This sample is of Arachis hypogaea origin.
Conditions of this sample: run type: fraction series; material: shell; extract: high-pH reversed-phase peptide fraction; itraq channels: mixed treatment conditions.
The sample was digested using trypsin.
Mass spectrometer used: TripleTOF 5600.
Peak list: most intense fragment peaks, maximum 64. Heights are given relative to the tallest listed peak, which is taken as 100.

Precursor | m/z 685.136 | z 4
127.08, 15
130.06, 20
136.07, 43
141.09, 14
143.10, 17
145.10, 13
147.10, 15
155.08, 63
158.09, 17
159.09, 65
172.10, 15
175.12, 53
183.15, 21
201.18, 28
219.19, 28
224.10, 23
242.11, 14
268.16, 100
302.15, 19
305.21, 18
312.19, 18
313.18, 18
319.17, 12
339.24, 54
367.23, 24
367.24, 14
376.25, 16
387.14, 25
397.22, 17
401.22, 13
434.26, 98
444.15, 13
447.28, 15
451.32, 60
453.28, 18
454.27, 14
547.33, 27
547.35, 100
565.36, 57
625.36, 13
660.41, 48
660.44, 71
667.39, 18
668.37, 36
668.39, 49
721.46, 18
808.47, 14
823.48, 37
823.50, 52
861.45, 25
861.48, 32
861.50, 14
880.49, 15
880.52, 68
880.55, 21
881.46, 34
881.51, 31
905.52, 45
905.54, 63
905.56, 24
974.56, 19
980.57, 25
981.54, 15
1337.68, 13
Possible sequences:
1. [+304.2054]-EILYGPC[+57.0215]EAVWPLPSGVNK[+304.2054], 99%
Chemical formula: C112[13C]14H197N29[15N]2O34S
Monoisotopic mass: 2736.4770 Da
Bonds covered: 11 of 18
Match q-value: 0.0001
Order not shown by the fragments: P6-A9, V10-L13, G16-V17
Marked peaks: 451.32 -> y1, 565.36 -> y2, 721.46 -> y4, 808.47 -> y5, 905.54 -> y6, 453.28 -> y6(2+), 434.26 -> b1, 547.35 -> b2, 660.41 -> b3, 823.48 -> b4, 880.52 -> b5, 1337.68 -> b9, 224.10 -> internal PSG-H2O, 242.11 -> internal PSG, 387.14 -> internal PC[+57.0215]E, 397.22 -> internal WPL, 444.15 -> internal GPC[+57.0215]E